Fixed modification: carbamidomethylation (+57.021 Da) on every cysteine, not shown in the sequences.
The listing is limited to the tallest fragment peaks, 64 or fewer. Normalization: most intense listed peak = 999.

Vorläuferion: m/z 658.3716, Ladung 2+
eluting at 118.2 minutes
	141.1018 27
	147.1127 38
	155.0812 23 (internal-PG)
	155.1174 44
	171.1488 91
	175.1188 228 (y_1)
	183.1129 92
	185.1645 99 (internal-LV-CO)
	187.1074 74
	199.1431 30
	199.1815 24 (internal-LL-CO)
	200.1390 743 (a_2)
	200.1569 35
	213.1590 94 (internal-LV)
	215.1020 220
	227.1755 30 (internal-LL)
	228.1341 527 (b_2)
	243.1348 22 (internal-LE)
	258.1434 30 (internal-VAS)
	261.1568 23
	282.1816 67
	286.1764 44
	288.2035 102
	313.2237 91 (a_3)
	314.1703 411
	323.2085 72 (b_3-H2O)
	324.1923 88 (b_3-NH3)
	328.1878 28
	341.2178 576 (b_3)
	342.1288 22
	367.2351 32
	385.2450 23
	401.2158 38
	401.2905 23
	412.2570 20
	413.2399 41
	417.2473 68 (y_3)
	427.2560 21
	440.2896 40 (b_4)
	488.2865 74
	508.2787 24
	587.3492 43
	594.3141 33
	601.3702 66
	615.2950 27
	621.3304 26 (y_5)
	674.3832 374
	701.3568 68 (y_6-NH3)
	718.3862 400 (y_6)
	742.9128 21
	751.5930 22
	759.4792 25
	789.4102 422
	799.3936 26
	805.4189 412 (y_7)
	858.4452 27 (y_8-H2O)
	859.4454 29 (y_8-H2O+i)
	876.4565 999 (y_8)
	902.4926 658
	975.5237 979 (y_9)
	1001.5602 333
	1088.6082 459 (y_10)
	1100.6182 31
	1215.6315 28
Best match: NLLVASPGFLER
Posterior probability: 99%
Other candidates: none close
Mods: none; Monoisotopic mass: 1314.7296 Da; Precursor error: -0.7 ppm; Source protein: Transcriptional regulator (B9G79_13570, A0A1Z3NAM7); Residues: 165-176

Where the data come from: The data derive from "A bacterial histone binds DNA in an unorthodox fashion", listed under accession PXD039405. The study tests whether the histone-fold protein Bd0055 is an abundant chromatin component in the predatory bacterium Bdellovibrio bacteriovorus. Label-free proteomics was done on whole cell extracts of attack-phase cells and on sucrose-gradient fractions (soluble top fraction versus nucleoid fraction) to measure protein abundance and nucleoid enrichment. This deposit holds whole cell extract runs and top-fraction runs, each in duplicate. Protein digestion was performed with trypsin. Ion dissociation was performed by HCD.